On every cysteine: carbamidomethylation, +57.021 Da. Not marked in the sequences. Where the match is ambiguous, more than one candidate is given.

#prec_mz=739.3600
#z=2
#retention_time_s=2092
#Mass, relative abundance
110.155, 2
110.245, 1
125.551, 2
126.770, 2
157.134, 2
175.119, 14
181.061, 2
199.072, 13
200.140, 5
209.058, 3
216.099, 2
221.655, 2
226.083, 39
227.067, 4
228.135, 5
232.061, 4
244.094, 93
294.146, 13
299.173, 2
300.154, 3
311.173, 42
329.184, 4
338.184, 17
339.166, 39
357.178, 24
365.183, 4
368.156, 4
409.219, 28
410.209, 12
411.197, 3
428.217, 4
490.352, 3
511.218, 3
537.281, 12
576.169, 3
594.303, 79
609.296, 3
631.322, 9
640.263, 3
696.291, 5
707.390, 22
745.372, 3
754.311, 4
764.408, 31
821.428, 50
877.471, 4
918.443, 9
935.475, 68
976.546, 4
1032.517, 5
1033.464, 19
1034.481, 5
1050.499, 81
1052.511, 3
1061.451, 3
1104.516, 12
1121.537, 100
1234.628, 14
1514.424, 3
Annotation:
y1 +R: 175.119
y2 +Y: 338.184
y3 +A: 409.219
y4 +Q: 537.281
y5 +G: 594.303
y6 +L: 707.390
y7 +G: 764.408
y8 +G: 821.428
y9 +N: 935.475
y10 +D: 1050.499
y11 +A: 1121.537
y12 +I: 1234.628
b2 +EN: 244.094
b3 +I: 357.178
b4 +A: 428.217
y9-NH3: 918.443
y10-NH3: 1033.464
y11-NH3: 1104.516
y12-NH3²⁺: 609.296
b2-H2O: 226.083
b2-NH3: 227.067
b3-H2O: 339.166
b4-H2O: 410.209
b6-NH3: 640.263
b7-H2O: 696.291
b8-NH3: 754.311
a2: 216.099
a3: 329.184
int. NI-CO: 200.140
int. NI: 228.135
int. NIA: 299.173
int. IAD: 300.154
Match: ENIADNGGLGQAYR
Estimated confidence: near certain
Chemical formula: C61H96N20O23 | Precursor error: +6.6 ppm | Explained intensity: 84% | Species: Homo sapiens | Neutral mass: 1476.705 Da | Order taken from the database: E1-N2

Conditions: The origin of the sample is Homo sapiens. Fragmentation = HCD.